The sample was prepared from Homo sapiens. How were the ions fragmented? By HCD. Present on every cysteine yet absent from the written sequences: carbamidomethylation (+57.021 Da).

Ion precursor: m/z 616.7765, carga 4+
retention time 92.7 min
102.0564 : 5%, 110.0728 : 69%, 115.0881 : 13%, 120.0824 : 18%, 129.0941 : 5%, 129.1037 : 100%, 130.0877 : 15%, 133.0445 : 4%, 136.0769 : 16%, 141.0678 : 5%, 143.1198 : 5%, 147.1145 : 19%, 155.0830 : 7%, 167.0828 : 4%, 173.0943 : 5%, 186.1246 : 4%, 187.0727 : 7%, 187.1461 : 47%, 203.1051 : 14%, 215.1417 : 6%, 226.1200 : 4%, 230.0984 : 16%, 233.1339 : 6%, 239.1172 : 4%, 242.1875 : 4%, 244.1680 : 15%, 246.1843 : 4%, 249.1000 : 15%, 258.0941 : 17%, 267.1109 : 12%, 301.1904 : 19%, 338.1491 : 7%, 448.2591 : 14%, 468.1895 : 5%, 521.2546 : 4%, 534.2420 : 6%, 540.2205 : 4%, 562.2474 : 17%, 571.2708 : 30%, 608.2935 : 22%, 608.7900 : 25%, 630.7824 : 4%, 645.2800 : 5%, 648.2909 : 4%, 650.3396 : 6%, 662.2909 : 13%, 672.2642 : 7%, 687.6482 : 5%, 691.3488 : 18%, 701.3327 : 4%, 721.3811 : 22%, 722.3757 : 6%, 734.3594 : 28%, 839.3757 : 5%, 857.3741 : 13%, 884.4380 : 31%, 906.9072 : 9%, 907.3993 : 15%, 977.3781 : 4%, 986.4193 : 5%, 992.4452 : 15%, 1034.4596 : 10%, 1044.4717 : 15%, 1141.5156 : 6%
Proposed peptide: AEHEGKPYCNHPCYAAMFGPK, probability 0.99
PTMs: only the fixed ones
Formula: C108H154N30O31S3
Intensity explained: 51%
Taxon: Homo sapiens
Precursor neutral mass: 2463.077 Da
Marked peaks: 102.06 immonium E, 110.07 immonium H, 120.08 immonium F, 129.10 y_1-H2O, 130.09 y_1-NH3, 133.04 immonium C(cam), 136.08 immonium Y, 147.11 y_1, 173.09 a_2, 244.17 y_2, 301.19 y_3, 338.15 b_3, 448.26 y_4, 571.27 y_10 2+, 650.34 y_6, 662.29 b_11 2+, 672.26 internal PYCNH, 721.38 y_7, 884.44 y_8, 906.91 y_15 2+, 1044.47 y_9, 1141.52 y_10